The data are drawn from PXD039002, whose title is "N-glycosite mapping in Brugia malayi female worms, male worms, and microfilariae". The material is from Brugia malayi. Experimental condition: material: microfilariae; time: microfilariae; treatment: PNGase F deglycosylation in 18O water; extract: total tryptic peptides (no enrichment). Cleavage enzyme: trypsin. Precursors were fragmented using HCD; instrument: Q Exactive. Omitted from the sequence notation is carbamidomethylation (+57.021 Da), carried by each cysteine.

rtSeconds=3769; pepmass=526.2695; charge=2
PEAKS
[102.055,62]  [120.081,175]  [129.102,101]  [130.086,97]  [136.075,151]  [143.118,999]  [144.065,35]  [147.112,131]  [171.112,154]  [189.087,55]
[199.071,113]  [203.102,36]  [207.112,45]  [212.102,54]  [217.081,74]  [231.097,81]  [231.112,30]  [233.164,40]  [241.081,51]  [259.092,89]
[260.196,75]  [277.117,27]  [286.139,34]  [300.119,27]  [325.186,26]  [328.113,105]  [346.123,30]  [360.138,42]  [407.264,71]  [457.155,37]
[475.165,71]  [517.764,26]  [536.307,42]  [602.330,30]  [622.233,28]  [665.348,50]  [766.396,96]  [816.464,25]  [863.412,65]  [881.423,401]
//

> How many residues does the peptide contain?
9 residues.

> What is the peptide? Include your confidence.
GIDTEEFLK (almost certain, 99%)

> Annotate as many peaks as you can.
a(2) (143.12), y(7) (881.42), imm F (120.08), b(2) (171.11), y(1) (147.11), int DT-H2O (199.07), int DTE-H2O (328.11), y(1)-H2O (129.10), y(1)-NH3 (130.09), y(6) (766.40), int EE (259.09), int TE (231.10), y(2) (260.20), int DT (217.08), int DTEE (475.17), y(3) (407.26), y(7)-H2O (863.41), imm E (102.06), int DT-CO (189.09), int EE-H2O (241.08), y(5) (665.35), y(4) (536.31), int TEE (360.14), int TE-CO (203.10), b(3) (286.14), int DTE (346.12), int EF (277.12)

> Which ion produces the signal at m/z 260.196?
The peak at m/z 260.196 is the ion y(2), which here means the last 2 residues (LK), charge 1+.

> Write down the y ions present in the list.
y1, y2, y3, y4, y5, y6 and y7.